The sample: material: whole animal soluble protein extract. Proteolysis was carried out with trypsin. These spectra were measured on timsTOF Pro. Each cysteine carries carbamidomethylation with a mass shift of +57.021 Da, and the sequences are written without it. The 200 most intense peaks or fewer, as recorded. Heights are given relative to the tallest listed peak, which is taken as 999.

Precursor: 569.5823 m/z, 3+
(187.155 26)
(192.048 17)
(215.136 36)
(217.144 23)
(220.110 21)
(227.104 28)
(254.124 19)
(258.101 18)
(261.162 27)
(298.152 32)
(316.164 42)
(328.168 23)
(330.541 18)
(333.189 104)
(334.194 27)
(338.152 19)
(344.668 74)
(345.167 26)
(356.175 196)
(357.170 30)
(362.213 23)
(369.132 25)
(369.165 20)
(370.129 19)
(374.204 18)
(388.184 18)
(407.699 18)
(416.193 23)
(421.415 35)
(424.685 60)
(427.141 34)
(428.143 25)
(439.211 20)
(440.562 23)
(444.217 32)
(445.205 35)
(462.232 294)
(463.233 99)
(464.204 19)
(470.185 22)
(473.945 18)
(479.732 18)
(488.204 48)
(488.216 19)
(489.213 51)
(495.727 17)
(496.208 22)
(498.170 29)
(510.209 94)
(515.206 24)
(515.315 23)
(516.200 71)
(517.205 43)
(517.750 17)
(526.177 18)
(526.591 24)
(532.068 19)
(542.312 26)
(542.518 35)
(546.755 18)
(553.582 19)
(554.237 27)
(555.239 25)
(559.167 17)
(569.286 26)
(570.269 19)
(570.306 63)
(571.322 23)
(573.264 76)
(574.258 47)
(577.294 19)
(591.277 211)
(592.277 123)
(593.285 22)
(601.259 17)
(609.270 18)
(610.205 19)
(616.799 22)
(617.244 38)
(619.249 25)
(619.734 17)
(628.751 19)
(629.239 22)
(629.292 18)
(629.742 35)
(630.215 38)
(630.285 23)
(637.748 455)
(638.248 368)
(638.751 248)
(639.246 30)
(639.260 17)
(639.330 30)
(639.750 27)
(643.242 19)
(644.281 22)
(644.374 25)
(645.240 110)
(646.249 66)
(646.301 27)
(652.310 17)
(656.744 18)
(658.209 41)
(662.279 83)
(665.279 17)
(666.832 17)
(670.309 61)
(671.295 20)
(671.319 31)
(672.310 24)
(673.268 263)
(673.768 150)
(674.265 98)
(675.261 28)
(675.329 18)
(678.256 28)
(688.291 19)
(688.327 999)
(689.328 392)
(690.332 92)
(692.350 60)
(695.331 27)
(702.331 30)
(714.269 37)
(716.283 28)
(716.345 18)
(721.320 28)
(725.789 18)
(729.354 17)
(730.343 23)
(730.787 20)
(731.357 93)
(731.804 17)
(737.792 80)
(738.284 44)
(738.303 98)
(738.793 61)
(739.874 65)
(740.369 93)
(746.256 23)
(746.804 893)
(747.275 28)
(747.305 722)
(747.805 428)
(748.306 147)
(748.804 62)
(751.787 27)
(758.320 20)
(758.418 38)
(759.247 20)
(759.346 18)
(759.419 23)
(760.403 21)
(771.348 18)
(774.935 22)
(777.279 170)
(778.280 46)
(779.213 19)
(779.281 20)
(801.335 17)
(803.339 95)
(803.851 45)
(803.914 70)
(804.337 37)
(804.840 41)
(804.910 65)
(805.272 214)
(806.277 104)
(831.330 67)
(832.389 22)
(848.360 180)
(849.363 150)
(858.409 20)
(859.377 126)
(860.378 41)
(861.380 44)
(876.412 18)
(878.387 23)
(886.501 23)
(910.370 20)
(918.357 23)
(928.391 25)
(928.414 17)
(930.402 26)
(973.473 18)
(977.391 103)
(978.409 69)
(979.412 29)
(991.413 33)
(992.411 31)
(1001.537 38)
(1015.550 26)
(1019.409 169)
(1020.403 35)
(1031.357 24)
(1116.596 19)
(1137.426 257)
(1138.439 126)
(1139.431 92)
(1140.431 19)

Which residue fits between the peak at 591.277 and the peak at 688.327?
That is a gap of 97.050, so it matches proline (P) (residue mass 97.053).

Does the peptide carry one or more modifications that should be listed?
Modifications to report: none.

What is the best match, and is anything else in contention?
1. TLFAHCECPEEGTR (0.99)

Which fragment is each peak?
215.136 [b2], 227.104 [int(PE)], 261.162 [int(LF)], 316.164 [y3-NH3], 333.189 [y3], 334.194 [y3 M+1], 344.668 [y6²⁺], 345.167 [y6²⁺ M+1], 356.175 [int(FAH)], 362.213 [b3], 424.685 [y7²⁺], 427.141 [int(HCE)], 444.217 [y4-H2O], 445.205 [y4-NH3], 462.232 [y4], 463.233 [y4 M+1], 489.213 [y8²⁺], 510.209 [b8²⁺], 516.200 [int(FAHC)], 517.205 [int(FAHC) M+1], 573.264 [y5-H2O], 574.258 [y5-NH3], 591.277 [y5], 592.277 [y5 M+1], 593.285 [y5 M+2], 628.751 [y10-H2O²⁺], 629.239 [y10-NH3²⁺], 637.748 [y10²⁺], 638.248 [y10²⁺ M+1], 638.751 [y10²⁺ M+2], 670.309 [y6-H2O], 671.295 [y6-NH3], 671.319 [y6-H2O M+1], 673.268 [y11²⁺], 673.768 [y11²⁺ M+1], 674.265 [y11²⁺ M+2], 688.327 [y6], 689.328 [y6 M+1], 690.332 [y6 M+2], 716.283 [b12²⁺], 730.343 [b6], 737.792 [y12-H2O²⁺], 738.284 [y12-NH3²⁺], 746.804 [y12²⁺], 747.305 [y12²⁺ M+1], 747.805 [y12²⁺ M+2], 748.306 [y12²⁺ M+3], 803.339 [y13²⁺], 831.330 [y7-NH3], 848.360 [y7], 849.363 [y7 M+1], 859.377 [b7], 860.378 [b7 M+1], 861.380 [b7 M+2], 977.391 [y8], 991.413 [a8], 992.411 [a8 M+1], 1019.409 [b8], 1020.403 [b8 M+1], 1137.426 [y9], 1138.439 [y9 M+1]

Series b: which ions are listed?
b2, b3, b6, b7, b8 and b12.